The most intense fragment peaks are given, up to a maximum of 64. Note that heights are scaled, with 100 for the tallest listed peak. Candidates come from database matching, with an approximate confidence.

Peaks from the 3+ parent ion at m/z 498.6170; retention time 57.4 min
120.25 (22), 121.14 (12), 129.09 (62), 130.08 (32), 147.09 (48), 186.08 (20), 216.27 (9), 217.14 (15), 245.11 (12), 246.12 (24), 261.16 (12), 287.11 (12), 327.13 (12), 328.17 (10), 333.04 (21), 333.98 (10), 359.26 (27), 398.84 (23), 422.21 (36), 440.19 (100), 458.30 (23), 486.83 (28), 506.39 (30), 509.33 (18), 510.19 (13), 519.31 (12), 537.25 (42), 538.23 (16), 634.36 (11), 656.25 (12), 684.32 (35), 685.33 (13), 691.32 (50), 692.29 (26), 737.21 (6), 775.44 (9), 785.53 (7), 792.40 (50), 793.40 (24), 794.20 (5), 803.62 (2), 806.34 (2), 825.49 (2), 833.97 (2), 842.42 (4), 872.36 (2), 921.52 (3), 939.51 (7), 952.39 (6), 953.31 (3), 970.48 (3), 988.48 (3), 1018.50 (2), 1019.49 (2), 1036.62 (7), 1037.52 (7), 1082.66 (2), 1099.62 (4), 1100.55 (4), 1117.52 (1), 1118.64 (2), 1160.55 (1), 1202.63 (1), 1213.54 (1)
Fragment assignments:
147.09 y1 +K
246.12 y2 +V
359.26 y3 +L
506.39 y4 +F
634.36 y5 +Q
691.32 y6 +G
792.40 y7 +T
939.51 y8 +F
1036.62 y9 +P
217.14 b2 +ES
458.30 b4 +KI
988.48 b9
129.09 y1-18
921.52 y8-18
1018.50 y9-18
327.13 b3-18
440.19 b4-18
537.25 b5-18
684.32 b6-18
842.42 b8-18
970.48 b9-18
1117.52 b10-18
422.21 b8-18^2+ or b8-17^2+
775.44 y7-17 or a7
120.25 Imm-F
685.33 b6-18 iso1
692.29 y6 iso1
793.40 y7 iso1
Peptide candidates:
1. ESKIPFTGQFLVK (0.99)
Mods: none
Intensity explained: 67%
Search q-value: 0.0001
Measured neutral mass: 1492.829 Da
Residues the ladder does not order: E1-S2, K3-I4

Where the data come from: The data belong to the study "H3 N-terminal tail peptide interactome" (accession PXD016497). Sample origin: Xenopus laevis. Sample details: material: egg extract; extract: biotinylated H3.3 N-terminal tail peptide pull-down, streptavidin beads. Digest: trypsin. Instrument and fragmentation method: Orbitrap Fusion, HCD. Fragment masses are of low resolution, good to about 0.5 m/z.